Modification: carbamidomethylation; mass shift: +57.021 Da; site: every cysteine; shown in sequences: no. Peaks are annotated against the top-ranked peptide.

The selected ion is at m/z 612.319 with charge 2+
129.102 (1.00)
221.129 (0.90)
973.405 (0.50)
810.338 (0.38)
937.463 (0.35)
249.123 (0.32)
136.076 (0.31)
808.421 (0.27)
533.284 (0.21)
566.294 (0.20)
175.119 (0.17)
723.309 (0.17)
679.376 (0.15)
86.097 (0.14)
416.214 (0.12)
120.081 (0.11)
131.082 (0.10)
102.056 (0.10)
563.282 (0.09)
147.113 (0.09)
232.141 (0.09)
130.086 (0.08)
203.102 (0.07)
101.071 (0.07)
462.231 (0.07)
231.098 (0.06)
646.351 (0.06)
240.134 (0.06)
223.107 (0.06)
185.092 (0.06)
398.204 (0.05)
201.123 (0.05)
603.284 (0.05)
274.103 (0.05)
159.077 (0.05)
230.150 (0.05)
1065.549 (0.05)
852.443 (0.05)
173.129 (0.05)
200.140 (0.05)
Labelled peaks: 175.119 y1 +R, 679.376 y5, 808.421 y6 +E, 937.463 y7 +E, 200.140 b2 +KA, 416.214 b4 +SE, 398.204 b4-H2O, 86.097 Imm-L/I, 102.056 Imm-E, 136.076 Imm-Y
Matches:
* KASEEEYVIR (99%)
Chemical formula: C53H86N14O19 | Theoretical neutral mass: 1222.6194 Da | Matched intensity: 25% | Cleavages seen: 5 of 9 | From protein: Rho guanine nucleotide exchange factor 6 (Arhgef6, Q8K4I3) | Species: Mus musculus | Order not shown by the fragments: K1-A2, E6-I9
Probably mixed in: TFYSCTTEGR [z=2] - 232.141 y2, 249.123 b2, 462.231 y4, 563.282 y5, 723.309 y6, 810.338 y7, 973.405 y8

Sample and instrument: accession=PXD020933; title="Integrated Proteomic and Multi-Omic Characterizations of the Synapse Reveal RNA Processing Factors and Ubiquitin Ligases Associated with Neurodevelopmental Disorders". The study covers Homo sapiens and Mus musculus. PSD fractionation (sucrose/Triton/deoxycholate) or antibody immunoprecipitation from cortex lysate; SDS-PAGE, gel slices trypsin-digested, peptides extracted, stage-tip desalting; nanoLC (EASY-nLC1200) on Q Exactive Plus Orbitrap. Sample conditions: strain: hiPSC-derived induced neurons; material: induced neurons; time: 3 weeks; extract: postsynaptic density fraction. Proteins were subjected to digestion with trypsin. The spectra were recorded with HCD fragmentation.